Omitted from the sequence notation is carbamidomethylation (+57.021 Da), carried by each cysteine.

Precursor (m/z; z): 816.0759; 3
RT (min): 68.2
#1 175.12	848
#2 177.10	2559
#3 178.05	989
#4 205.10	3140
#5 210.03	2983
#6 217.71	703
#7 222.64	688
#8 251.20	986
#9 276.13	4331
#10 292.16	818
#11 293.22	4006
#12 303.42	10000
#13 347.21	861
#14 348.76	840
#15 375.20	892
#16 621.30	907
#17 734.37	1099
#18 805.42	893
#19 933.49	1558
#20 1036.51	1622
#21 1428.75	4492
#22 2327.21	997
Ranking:
  GFAVVEYDHPVEAVQAISMLDR | probable
Elemental formula: C109H168N28O34S; Calculated monoisotopic mass: 2445.1998 Da; Matched intensity: 48%; Backbone bonds with an ion: 8 of 21; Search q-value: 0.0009; Taxon: Drosophila virilis; Order not fixed by the main ion series: G1-F2, V5-H9, P10-V14, A16-I17, S18-D21
Fragment ions: 175.12 -> y1, 621.30 -> y5, 805.42 -> y7, 933.49 -> y8, 1428.75 -> y13, 1036.51 -> y18^2, 205.10 -> b2, 276.13 -> b3, 375.20 -> b4, 177.10 -> a2, 347.21 -> a4

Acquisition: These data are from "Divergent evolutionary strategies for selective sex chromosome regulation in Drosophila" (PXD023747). The sample was sourced from Drosophila virilis. Recorded for this sample: treatment: FLAG-only control pull-down; extract: anti-FLAG affinity purification, on-bead tryptic digest. The digestion used trypsin. Instrument: Q Exactive HF, HCD.